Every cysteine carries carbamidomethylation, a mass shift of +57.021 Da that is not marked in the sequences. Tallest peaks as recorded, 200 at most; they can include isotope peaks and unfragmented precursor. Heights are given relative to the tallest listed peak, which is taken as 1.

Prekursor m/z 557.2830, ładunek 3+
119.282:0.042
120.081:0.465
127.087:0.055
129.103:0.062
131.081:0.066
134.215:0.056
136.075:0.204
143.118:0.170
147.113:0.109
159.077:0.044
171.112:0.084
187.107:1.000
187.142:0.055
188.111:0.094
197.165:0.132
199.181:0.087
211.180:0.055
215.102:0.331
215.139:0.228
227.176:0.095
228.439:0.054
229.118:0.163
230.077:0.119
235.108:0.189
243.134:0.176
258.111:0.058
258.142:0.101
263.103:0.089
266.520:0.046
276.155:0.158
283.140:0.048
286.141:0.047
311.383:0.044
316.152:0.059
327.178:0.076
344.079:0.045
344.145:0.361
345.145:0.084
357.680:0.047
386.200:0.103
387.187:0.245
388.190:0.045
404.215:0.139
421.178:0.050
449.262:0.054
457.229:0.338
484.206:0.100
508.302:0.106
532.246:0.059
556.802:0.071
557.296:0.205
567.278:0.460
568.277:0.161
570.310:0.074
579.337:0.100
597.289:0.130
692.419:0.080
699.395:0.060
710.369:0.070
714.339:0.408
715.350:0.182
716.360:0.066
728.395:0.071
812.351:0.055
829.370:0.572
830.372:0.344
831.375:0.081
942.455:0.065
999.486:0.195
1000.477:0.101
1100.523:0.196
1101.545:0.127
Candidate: DVELLTGLDFYQEK (very strong)
Modified residues: none
Calculated monoisotopic mass: 1668.8247 Da
Precursor error: +1.5 ppm
Matched intensity: 78%
Backbone bonds with an ion: 12 of 13
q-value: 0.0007
Precursor neutral mass: 1668.827 Da
Order not fixed by the main ion series: D1-V2
Assigned peaks: 187.11 [a2], 829.37 [y6], 120.08 [immonium F], 567.28 [y4], 714.34 [y5], 344.15 [b3], 830.37 [y6 M+1], 457.23 [b4], 215.10 [b2], 387.19 [y3-NH3], 215.14 [LT internal], 136.08 [immonium Y], 1100.52 [y9], 999.49 [y8], 235.11 [DF-CO internal], 243.13 [EL internal], 143.12 [GL-CO internal], 229.12 [VE internal], 568.28 [y4 M+1], 276.16 [y2], 404.22 [y3], 147.11 [y1], 386.20 [y3-H2O], 258.14 [y2-H2O], 227.18 [LL internal], 188.11 [a2 M+1], 263.10 [DF internal], 199.18 [LL-CO internal], 345.15 [b3 M+1], 171.11 [GL internal], 831.38 [y6 M+2], 570.31 [b5], 710.37 [b7-H2O], 131.08 [TG-CO internal], 942.46 [y7], 129.10 [y1-H2O], 316.15 [a3], 258.11 [QE internal], 187.14 [LT-CO internal], 812.35 [y6-NH3], 357.68 [y5^2], 286.14 [GLD internal], 388.19 [y3-NH3 M+1], 159.08 [TG internal]

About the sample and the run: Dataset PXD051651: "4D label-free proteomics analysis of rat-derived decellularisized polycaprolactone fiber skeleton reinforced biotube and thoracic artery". Taxonomy: Rattus norvegicus. Recorded for this sample: material: decellularized polycaprolactone fiber reinforced biotube. Cleavage enzyme: trypsin. Acquired on Orbitrap Fusion with HCD.